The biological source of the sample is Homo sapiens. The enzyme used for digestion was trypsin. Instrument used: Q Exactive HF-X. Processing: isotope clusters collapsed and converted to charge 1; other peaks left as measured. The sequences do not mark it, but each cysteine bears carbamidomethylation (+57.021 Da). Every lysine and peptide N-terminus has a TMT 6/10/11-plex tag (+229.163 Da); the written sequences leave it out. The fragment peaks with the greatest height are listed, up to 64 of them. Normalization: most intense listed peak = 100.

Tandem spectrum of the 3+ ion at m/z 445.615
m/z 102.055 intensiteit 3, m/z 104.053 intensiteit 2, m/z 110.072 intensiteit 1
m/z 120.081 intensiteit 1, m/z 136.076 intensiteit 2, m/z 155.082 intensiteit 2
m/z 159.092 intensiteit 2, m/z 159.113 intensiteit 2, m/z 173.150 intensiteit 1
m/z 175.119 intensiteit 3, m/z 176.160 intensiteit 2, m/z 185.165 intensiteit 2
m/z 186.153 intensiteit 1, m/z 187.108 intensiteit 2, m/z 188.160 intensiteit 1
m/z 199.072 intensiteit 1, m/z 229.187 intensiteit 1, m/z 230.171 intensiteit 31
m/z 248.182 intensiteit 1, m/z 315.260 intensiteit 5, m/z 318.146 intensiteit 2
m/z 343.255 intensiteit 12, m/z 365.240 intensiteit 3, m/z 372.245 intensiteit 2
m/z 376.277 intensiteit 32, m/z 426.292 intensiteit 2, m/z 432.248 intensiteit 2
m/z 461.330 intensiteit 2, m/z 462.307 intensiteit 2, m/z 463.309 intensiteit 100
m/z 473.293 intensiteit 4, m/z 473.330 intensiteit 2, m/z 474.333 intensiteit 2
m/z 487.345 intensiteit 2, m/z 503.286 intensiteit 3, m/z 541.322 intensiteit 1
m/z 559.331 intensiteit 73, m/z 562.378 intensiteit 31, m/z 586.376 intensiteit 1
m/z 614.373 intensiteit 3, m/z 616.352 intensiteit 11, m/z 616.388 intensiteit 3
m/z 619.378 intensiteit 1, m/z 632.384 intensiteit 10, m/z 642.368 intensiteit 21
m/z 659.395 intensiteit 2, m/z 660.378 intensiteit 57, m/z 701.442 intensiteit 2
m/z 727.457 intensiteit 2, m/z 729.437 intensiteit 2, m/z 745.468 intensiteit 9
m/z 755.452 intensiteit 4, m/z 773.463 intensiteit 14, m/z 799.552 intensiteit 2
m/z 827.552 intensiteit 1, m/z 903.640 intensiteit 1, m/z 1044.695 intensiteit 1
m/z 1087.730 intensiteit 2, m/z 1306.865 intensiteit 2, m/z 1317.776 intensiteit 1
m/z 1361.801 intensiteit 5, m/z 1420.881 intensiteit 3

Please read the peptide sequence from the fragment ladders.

Since the precursor at m/z 445.615 has charge 3+, its neutral mass is 1333.823 Da.

Starting from water plus a proton (19.018), the y series reads from the C-terminus:
y1 376.277: +357.259 = K(+229.16)
y2 463.309: +87.032 = S
y3 562.378: +99.069 = V
Remaining mass between the last y ion and MH+: 772.45 = an unresolved gap

Here is the b series, read from the N-terminus and starting from a proton (1.007):
b1 343.255: +342.248 = L/I with the terminal +229.16
b3 559.331: +216.076 = a gap that could be D + T, or E + S
b4 660.378: +101.047 = T
b5 773.463: +113.085 = L/I
From the last b ion to the whole peptide (MH+, less water): 543.36 = a gap that could be K(+229.16) + W

Partial sequence: L(216.076 Da)TLVSK. L = Leu or Ile.

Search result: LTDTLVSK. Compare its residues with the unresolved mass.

TD weighs 216.075, for the gap of 216.076.
Its calculated mass is 1333.822 Da, and the precursor gives 1333.823.

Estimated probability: 99%
Fragment annotation: 159.113 int VS-CO, 187.108 int VS, 230.171 whole tag, 315.260 a1, 343.255 b1, 376.277 y1, 426.292 b2-H2O, 463.309 y2, 541.322 b3-H2O, 559.331 b3, 562.378 y3, 632.384 a4, 642.368 b4-H2O, 660.378 b4, 745.468 a5, 755.452 b5-H2O, 773.463 b5